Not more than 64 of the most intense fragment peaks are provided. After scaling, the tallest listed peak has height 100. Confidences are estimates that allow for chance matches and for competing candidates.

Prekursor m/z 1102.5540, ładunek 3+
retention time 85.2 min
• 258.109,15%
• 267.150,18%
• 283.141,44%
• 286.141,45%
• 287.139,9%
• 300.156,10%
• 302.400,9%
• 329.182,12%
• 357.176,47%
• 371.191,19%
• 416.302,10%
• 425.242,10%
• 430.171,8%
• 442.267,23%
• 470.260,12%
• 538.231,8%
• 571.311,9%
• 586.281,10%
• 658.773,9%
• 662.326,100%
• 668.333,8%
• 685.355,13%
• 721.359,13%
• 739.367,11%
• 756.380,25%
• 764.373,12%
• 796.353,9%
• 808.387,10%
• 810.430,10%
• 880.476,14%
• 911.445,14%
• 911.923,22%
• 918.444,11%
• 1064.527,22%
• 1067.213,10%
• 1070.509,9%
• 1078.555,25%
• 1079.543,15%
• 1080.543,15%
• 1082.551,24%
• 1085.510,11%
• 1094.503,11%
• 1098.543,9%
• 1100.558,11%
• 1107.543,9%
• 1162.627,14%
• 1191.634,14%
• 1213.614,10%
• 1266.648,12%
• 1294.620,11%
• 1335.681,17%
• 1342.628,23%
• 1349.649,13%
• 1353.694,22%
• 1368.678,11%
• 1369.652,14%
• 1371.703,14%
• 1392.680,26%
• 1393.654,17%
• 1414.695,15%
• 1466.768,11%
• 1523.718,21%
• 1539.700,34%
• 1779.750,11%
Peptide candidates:
1) VADALTNAVAHVDDM[Oxidation]PNALSALSDLHAHKLR with an aluminium ion in place of three protons (+23.958 Da); the site is not settled (35%)
2) something else (65%)
Labelled peaks: b4 (357.176) | b3 (286.141) | internal-PNA (283.141) | b15 (1539.700) | b14 (1392.680) | b8 (756.380) | y9-18 (1082.551) | a5 (442.267) | y12-18 (1353.694) | internal-ADAL (371.191) | internal-ADA (258.109) | b12 (1162.627) | y12 (1371.703) | b7 (685.355) | y11-18 (1266.648) | b5 (470.260) | a4 (329.182) | y13-18 (1466.768) | y9 (1100.558) | b8-17 (739.367) | y3 (416.302) | y10 (1213.614) | internal-DAL (300.156) | b6 (571.311) | internal-TNA (287.139) | b7-17 (668.333)

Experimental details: Source species: Homo sapiens. Enzyme used for proteolysis: trypsin. Acquisition was done on Q Exactive HF.